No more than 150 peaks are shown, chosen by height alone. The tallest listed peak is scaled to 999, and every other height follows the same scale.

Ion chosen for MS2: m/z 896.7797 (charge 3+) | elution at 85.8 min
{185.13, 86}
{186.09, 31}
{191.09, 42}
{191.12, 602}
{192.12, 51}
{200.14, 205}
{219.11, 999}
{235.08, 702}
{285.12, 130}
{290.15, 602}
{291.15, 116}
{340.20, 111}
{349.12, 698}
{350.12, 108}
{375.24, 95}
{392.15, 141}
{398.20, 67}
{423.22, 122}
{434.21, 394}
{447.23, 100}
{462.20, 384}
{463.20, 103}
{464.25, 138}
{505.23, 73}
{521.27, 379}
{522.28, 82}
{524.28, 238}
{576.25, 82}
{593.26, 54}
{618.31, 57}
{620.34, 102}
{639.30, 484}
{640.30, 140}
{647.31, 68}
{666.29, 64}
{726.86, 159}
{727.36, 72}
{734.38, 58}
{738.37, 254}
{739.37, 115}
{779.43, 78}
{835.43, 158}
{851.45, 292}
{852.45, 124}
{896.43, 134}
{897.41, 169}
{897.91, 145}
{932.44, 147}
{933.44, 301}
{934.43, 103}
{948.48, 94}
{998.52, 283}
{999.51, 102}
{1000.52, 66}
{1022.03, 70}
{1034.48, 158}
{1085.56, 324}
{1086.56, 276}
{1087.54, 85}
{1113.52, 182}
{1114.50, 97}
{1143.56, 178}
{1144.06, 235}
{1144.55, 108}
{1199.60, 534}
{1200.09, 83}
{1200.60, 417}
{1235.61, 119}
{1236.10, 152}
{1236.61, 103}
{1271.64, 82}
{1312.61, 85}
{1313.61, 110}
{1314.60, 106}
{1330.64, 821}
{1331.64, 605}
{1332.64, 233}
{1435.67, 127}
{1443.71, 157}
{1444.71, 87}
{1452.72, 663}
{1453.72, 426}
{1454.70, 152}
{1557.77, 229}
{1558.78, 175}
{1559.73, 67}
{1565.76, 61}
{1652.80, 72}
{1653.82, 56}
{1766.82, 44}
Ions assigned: 191.12: a2 | 192.12: a2 isotope | 219.11: b2 | 290.15: b3 | 291.15: b3 isotope | 340.20: int. PNK | 392.15: int. DEF | 447.23: y4-NH3 | 464.25: y4 | 505.23: int. IDEF | 521.27: y5 | 522.28: y5 isotope | 620.34: y6 | 647.31: b6 | 726.86: y13 2+ | 727.36: y13 2+ isotope | 734.38: y7 | 835.43: y8 | 932.44: y9-H2O | 933.44: y9-NH3 | 1113.52: y10 | 1143.56: y20 2+ | 1144.06: y20 2+ isotope | 1200.09: y21 2+ | 1235.61: y22 2+ | 1435.67: y13-NH3 | 1452.72: y13 | 1453.72: y13 isotope | 1557.77: b14-H2O | 1558.78: b14-H2O isotope | 1652.80: y15
Candidate: FAAIDEFIESLPNKYDTNVGPYGK
How sure: 99%
Molecular formula: C124H182N28O39 | Calculated mass: 2687.3119 Da | Share of listed intensity explained: 38% | Bonds covered: 12 of 23 | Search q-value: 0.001 | Protein: Multidrug resistance protein 1 (PF3D7_0523000, Q7K6A5) | Organism: Plasmodium falciparum | Order not fixed by the main ion series: F1-A2, D5-E6, F7-E9, S10-L11, P12-K14, Y15-D16, P21-K24
Probable second peptide in the scan: SM[+15.9949]NIMNSFLVDTFEK, 2+, precursor 896.42. Ions: 235.08: b2 | 349.12: b3 | 423.22: y3 | 462.20: b4 | 524.28: y4 | 639.30: y5 | 738.37: y6 | 851.45: y7 | 998.52: y8 | 1199.60: y10 | 1330.64: y11 | 1443.71: y12

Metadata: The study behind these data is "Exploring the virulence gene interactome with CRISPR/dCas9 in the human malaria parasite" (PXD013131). Species: Plasmodium falciparum 3D7. Formaldehyde cross-linked ring-stage parasites, nuclear chromatin sonicated, anti-HA immunoprecipitation of dCas9-3HA, on-bead trypsin/LysC digestion, C18 StageTip desalting; nanoLC-MS/MS data-dependent label-free on Q Exactive HF-X. Experimental condition: strain: 3D7. The proteins were cleaved with trypsin. Peptides were fragmented with HCD and the spectra were recorded on Q Exactive HF-X.